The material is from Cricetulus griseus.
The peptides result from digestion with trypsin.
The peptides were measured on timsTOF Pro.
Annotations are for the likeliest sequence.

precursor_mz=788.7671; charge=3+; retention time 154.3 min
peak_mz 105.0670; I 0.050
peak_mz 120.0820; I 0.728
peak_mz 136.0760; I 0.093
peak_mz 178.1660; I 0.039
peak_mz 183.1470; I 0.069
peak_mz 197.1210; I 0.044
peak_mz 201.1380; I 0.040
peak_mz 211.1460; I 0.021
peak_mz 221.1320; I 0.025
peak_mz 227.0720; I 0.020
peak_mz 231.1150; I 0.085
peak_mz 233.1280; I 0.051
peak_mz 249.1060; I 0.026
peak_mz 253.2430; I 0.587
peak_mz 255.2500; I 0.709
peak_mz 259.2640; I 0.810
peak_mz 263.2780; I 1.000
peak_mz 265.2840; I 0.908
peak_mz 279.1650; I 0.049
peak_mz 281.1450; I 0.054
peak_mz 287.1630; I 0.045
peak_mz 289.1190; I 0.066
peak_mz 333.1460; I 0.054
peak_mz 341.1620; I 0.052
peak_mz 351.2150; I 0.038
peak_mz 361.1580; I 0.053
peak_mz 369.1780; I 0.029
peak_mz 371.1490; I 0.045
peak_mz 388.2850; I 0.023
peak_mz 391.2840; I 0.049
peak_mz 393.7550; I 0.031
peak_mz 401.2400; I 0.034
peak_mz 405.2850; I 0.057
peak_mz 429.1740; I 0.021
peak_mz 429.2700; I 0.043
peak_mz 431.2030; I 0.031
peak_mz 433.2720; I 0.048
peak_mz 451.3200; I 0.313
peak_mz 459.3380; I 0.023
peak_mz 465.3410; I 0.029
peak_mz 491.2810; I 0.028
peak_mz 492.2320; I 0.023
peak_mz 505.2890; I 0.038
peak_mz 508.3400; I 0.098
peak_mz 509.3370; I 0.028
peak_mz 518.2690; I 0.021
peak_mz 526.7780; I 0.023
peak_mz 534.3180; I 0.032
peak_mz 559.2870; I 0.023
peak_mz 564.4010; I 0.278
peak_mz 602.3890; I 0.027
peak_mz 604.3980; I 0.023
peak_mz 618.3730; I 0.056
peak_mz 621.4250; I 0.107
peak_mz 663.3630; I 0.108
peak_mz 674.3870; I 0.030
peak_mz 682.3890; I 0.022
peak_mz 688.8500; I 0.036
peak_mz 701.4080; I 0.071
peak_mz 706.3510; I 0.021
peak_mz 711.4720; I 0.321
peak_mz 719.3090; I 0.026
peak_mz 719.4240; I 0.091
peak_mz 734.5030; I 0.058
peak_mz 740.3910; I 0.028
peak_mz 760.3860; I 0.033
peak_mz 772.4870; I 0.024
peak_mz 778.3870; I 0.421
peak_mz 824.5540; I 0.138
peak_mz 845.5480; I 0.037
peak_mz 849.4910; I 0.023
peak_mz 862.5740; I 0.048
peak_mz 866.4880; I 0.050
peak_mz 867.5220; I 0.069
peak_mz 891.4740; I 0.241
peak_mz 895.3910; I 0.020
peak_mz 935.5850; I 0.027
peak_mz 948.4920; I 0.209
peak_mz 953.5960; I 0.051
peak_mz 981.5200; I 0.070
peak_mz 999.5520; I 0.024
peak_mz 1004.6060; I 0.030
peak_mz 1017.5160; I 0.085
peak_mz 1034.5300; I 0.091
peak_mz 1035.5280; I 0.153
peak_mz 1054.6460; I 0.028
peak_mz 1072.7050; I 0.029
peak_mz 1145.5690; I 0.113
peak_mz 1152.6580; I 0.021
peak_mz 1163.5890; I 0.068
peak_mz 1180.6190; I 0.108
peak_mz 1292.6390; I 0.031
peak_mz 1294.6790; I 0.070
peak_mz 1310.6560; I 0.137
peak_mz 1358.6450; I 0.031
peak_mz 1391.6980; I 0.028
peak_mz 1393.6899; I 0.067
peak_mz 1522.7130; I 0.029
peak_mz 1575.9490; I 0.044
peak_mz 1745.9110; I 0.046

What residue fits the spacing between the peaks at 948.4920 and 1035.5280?
A difference of 87.0360 is observed; it matches serine (S), residue mass 87.0320.

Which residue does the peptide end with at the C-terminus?
K, that is, lysine.

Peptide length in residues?
It contains 15 residues.

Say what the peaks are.
m/z 451.32: y1 +K[+304.2071]
m/z 564.40: y2 +I
m/z 711.47: y3 +F
m/z 824.55: y4 +I
m/z 953.60: y5 +E
m/z 1054.65: y6 +T
m/z 433.27: b1 +[+304.2071]-Q
m/z 534.32: b2 +T
m/z 663.36: b3 +E
m/z 778.39: b4 +D
m/z 891.47: b5 +L
m/z 948.49: b6 +G
m/z 1035.53: b7 +S
m/z 1163.59: b8 +Q
m/z 1310.66: b9 +F
m/z 935.59: y5-H2O
m/z 760.39: b4-H2O
m/z 1017.52: b7-H2O
m/z 1145.57: b8-H2O
m/z 1292.64: b9-H2O
m/z 1393.69: b10-H2O
m/z 120.08: F immonium

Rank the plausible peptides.
1. [+304.2071]-QTEDLGSQFTEIFIK[+304.2071] (99%)
Likely interfering peptide: [+304.2071]-EALTFDQANPIQILGK[+304.2071] (3+, m/z 789.46): y2 508.34, y3 621.43, b4 719.42, b5 866.49, b6 981.52, y7 1072.71, b8 1180.62